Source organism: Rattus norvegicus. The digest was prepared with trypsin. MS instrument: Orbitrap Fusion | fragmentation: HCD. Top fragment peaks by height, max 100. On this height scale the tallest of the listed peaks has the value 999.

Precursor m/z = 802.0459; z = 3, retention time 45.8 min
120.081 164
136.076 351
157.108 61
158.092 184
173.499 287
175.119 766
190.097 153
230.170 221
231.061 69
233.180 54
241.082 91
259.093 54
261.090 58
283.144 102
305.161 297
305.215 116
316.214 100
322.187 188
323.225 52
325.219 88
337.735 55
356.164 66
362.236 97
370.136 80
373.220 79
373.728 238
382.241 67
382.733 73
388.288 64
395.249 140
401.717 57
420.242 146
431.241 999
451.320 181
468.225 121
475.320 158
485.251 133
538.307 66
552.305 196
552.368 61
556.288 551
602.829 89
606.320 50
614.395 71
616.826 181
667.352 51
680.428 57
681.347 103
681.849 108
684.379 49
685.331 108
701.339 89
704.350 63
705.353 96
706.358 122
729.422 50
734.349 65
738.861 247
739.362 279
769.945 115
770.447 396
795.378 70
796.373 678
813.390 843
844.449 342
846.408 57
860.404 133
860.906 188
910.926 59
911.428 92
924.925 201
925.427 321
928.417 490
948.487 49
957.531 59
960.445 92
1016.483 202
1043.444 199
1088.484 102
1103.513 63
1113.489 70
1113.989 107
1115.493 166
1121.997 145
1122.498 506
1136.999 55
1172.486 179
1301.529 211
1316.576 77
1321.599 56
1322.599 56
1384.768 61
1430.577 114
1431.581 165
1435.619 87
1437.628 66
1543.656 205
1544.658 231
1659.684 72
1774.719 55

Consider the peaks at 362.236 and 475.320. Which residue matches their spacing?
The difference is 113.084, which corresponds to leucine or isoleucine (L/I), residue mass 113.084.

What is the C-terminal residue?
Arginine, R.

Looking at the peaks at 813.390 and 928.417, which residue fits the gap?
The gap amounts to 115.027; the matching residue is aspartate (D) at residue mass 115.027.

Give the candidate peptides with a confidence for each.
- (+304.21)-GIRDDIEEEDDQEAYFR	near certain, 99%

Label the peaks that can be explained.
y1 at 175.119, y2 at 322.187, y3 at 485.251, y4 at 556.288, y5 at 685.331, y6 at 813.390, y7 at 928.417, y8 at 1043.444, y9 at 1172.486, y10 at 1301.529, y11 at 1430.577, y12 at 1543.656, b1 at 362.236, b2 at 475.320, b3++ at 316.214, b4++ at 373.728, b5++ at 431.241, b7++ at 552.305, b8++ at 616.826, b9++ at 681.347, b10++ at 738.861, b11++ at 796.373, b12++ at 860.404, b13++ at 924.925, b14++ at 960.445, y1-H2O at 157.108, y1-NH3 at 158.092, y2-NH3 at 305.161, y3-NH3 at 468.225, y6-H2O at 795.378, b3-NH3 at 614.395, b4-NH3 at 729.422, b5-NH3 at 844.449, b6-NH3 at 957.531, int. DD at 231.061, int. EE-H2O at 241.082, int. EE at 259.093, imm(F) at 120.081, imm(Y) at 136.076, intact tag at 305.215, b9++ isotope at 681.849, b10++ isotope at 739.362, b12++ isotope at 860.906, b13++ isotope at 925.427, y11 isotope at 1431.581, y12 isotope at 1544.658